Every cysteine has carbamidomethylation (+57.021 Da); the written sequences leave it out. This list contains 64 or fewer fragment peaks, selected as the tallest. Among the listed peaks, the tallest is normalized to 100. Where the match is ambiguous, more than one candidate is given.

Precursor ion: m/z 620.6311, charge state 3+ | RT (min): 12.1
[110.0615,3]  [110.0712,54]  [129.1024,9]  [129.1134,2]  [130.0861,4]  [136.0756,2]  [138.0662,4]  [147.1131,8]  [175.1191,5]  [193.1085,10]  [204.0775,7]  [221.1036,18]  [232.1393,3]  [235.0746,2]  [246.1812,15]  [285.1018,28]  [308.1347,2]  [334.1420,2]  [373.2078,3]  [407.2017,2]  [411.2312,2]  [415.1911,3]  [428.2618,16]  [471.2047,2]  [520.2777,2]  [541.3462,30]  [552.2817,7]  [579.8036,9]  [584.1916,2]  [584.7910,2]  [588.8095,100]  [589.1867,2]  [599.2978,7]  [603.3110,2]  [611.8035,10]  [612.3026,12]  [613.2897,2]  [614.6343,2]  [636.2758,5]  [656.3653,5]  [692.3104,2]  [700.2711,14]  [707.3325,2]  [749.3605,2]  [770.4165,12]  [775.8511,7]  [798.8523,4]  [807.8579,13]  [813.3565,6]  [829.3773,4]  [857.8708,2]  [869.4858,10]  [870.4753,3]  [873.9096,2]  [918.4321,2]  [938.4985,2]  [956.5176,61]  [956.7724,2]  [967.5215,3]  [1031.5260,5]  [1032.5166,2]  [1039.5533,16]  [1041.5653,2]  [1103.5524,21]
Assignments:
147.1131  y(1) +K
246.1812  y(2) +V
692.3104  y(6)
829.3773  y(7) +H
415.1911  y(7)++
873.9096  y(15)++
918.4321  b(8)
1031.5260  b(9) +I
584.7910  b(10)++ +H
807.8579  b(14)++
129.1024  y(1)-H2O
130.0861  y(1)-NH3
967.5215  b(9)-CH4SO
798.8523  b(14)-H2O++
599.2978  precursor-CH4SO+++
614.6343  precursor-H2O+++
110.0712  imm. H
129.1134  imm. R
Peptide call: IGLM[+15.9949]RDDTIHEDSDVK - high
Mods: oxidation on M4
Formula: C76H126N22O30S
Precursor mass error: -0.9 ppm
Intensity explained: 23%
Backbone bonds with an ion: 6 of 15
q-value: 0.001
Observed mass: 1858.871 Da
Order not shown by the fragments: G2-T8, E11-D14

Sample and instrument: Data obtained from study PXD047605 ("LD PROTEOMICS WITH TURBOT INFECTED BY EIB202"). In terms of species, the sample is from Scophthalmus maximus. Sample details: material: liver lipid droplets; time: 48 hours post-injection; treatment: PBS injection (control). Digestion enzyme: trypsin. Instrument: Q Exactive HF, HCD.